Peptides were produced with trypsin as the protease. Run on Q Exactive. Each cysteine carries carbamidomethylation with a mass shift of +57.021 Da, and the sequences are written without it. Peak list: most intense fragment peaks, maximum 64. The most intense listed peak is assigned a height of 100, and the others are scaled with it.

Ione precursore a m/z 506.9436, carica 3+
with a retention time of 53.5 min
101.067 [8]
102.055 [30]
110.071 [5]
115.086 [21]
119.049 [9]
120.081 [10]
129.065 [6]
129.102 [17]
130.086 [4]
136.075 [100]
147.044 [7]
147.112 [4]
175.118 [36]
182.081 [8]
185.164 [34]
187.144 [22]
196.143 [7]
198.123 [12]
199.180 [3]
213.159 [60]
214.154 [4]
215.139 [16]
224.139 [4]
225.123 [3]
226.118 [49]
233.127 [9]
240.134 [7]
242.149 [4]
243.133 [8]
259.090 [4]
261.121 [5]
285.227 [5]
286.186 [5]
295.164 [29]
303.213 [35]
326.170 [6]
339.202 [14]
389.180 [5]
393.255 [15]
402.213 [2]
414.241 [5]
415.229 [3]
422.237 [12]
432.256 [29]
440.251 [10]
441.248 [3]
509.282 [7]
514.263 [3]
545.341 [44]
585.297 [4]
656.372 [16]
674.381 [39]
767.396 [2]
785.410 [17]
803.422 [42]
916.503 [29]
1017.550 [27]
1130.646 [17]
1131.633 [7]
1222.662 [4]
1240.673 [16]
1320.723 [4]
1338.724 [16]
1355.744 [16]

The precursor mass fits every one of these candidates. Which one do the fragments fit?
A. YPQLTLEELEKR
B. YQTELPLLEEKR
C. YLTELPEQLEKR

Selected: A, YPQLTLEELEKR. The matched b and y ions number 14 for A, 5 for B and 5 for C.

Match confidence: firm
Assigned peaks:
102.055 immonium E
136.075 immonium Y
175.118 y1
187.144 internal LT-CO
198.123 internal PQ-CO
214.154 internal QL-CO
215.139 internal LT
225.123 internal LE-H2O
226.118 internal PQ
233.127 a2
242.149 internal QL
243.133 internal LE
259.090 internal EE
261.121 b2
286.186 y2-NH3
303.213 y2
339.202 internal PQL
389.180 b3
402.213 y6²⁺
414.241 y3-H2O
415.229 y3-NH3
432.256 y3
440.251 internal PQLT
509.282 y8²⁺
545.341 y4
585.297 b5-H2O
656.372 y5-H2O
674.381 y5
785.410 y6-H2O
803.422 y6
916.503 y7
1017.550 y8
1130.646 y9
1240.673 y10-H2O
1338.724 y11-NH3
1355.744 y11